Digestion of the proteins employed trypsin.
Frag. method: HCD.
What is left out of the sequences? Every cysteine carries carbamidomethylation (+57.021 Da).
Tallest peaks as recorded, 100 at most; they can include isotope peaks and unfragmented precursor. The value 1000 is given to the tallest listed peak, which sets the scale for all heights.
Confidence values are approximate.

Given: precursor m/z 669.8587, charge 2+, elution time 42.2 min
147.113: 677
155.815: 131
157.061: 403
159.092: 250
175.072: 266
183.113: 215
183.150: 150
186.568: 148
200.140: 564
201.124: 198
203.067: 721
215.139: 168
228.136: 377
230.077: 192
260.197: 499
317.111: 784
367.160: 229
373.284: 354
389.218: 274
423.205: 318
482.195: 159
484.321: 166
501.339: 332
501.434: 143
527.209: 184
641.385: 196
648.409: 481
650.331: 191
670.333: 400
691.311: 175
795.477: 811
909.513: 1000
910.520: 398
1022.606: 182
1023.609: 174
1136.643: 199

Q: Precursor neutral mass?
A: The expression (m/z − 1.00728) × 2 evaluates to 1337.703 Da.

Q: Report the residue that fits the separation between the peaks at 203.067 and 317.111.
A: The residue matching the gap of 114.044 is asparagine (N), residue mass 114.043.

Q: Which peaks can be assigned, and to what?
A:
y1: 147.113
y2: 260.197
y3: 373.284
y4: 501.339
y5: 648.409
y6: 795.477
y7: 909.513
y8: 1022.606
y9: 1136.643
b2: 203.067
b3: 317.111
b6: 691.311
b5-NH3: 527.209
a2: 175.072
int. NL-CO: 200.140
int. NL: 228.136
int. DN: 230.077
int. FQL: 389.218
int. FFQ: 423.205
y7 isotope: 910.520
y8 isotope: 1023.609

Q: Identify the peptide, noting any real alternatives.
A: SDNLNFFQLLK
Confidence in the match: very strong